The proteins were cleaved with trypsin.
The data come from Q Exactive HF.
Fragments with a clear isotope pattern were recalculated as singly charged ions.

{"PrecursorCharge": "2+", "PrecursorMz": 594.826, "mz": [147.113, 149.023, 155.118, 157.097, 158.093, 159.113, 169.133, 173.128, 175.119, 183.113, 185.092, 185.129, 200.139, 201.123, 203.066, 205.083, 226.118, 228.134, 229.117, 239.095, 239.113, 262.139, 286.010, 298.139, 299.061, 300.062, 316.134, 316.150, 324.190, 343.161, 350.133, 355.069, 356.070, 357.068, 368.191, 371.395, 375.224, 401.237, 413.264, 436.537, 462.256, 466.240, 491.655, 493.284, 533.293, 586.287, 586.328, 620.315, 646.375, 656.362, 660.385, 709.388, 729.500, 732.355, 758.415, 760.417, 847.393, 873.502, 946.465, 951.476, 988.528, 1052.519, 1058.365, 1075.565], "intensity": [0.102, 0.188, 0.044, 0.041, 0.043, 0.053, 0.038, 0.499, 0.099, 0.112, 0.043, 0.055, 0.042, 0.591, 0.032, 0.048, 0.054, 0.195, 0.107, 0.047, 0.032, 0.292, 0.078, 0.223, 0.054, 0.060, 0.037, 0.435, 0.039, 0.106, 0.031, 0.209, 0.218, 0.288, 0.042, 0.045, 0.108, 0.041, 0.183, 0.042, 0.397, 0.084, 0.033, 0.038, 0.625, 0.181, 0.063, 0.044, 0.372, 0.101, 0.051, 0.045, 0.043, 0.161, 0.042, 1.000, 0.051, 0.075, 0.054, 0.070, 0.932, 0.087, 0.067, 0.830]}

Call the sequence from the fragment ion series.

The precursor ion (m/z 594.826, charge 2+) has a neutral mass of 1187.637 Da.

y series, C-terminal end first, starting from the mass of water plus a proton (19.018):
y1 147.113: +128.095 = K
y2 262.139: +115.026 = D
y3 375.224: +113.085 = L/I
y4 462.256: +87.032 = S
y5 533.293: +71.037 = A
y6 646.375: +113.082 = L/I
y7 760.417: +114.042 = N
y8 873.502: +113.085 = L/I
y9 988.528: +115.026 = D
y10 1075.565: +87.037 = S
Final y -> MH+: 113.08 = L/I

Starting from a proton (1.007), the b series reads from the N-terminus:
b2 201.123: +200.116 = a mass that would fit L/I + S, or T + V
b3 316.150: +115.027 = D
b(n) 656.362: +340.212 = unidentified residues

Assigned peptide LSDINIASLDK, theoretical mass 1187.640 Da. These steps cannot tell L from I.

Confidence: secure
Fragment matches: 147.113 = y1, 173.128 = a2, 183.113 = b2-H2O, 185.129 = int(IA), 200.139 = int(IN-CO), 201.123 = b2, 203.066 = int(SD), 228.134 = int(IN), 229.117 = int(DI), 262.139 = y2, 298.139 = b3-H2O, 316.150 = b3, 343.161 = int(DIN), 375.224 = y3, 462.256 = y4, 533.293 = y5, 646.375 = y6, 656.362 = b6, 709.388 = b7-H2O, 760.417 = y7, 873.502 = y8, 988.528 = y9, 1075.565 = y10